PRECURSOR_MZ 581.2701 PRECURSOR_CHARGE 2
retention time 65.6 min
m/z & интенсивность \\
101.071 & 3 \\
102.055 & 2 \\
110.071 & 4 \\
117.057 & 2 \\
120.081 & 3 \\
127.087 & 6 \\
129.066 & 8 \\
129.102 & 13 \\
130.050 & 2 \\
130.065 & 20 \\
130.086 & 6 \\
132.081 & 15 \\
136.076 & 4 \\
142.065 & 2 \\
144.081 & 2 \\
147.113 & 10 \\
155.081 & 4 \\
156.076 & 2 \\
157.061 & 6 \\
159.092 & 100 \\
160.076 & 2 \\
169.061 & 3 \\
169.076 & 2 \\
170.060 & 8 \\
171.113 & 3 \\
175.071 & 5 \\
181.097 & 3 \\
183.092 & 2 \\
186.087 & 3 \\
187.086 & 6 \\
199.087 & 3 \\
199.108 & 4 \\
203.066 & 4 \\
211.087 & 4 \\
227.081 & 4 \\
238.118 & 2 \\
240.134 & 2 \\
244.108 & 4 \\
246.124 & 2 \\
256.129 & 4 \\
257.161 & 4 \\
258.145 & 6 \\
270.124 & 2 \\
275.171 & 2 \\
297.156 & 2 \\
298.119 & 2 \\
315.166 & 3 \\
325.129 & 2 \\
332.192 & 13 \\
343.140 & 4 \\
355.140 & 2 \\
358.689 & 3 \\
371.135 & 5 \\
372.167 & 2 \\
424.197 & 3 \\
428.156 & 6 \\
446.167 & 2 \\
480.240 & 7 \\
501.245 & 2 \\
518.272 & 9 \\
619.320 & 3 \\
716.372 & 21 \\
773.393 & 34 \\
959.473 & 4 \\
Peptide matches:
- N(deam)SWGPTWGQK - firm
Modifications: deamidation on N1 | Precursor error: +0.5 ppm
Ion assignments: 101.07: imm. Q | 127.09: internal-GP-CO | 129.10: y1-H2O+ | 130.09: y1-NH3+ | 147.11: y1+ | 155.08: internal-GP | 159.09: imm. W | 171.11: internal-PT-CO | 175.07: a2+ | 181.10: internal-PT-H2O | 186.09: internal-GQ | 199.11: internal-PT | 203.07: b2+ | 238.12: internal-GPT-H2O | 244.11: internal-WG | 256.13: internal-GPT | 257.16: y2-H2O+ | 258.15: y2-NH3+ | 275.17: y2+ | 315.17: y3-NH3+ | 332.19: y3+ | 358.69: y6++ | 371.14: b3-H2O+ | 372.17: internal-WGQ | 428.16: b4-H2O+ | 446.17: b4+ | 480.24: y8++ | 501.25: y4-NH3+ | 518.27: y4+ | 619.32: y5+ | 716.37: y6+ | 773.39: y7+ | 959.47: y8+

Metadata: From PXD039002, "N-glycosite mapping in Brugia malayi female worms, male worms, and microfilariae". Sample species: Brugia malayi. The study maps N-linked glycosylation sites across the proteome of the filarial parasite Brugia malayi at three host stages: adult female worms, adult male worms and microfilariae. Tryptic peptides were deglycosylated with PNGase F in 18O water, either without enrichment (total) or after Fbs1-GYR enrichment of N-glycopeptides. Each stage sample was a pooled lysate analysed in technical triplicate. Recorded for this sample: material: microfilariae; time: microfilariae; treatment: PNGase F deglycosylation in 18O water; extract: total tryptic peptides (no enrichment). Protein cleavage by trypsin. MS instrument: Q Exactive | fragmentation: HCD.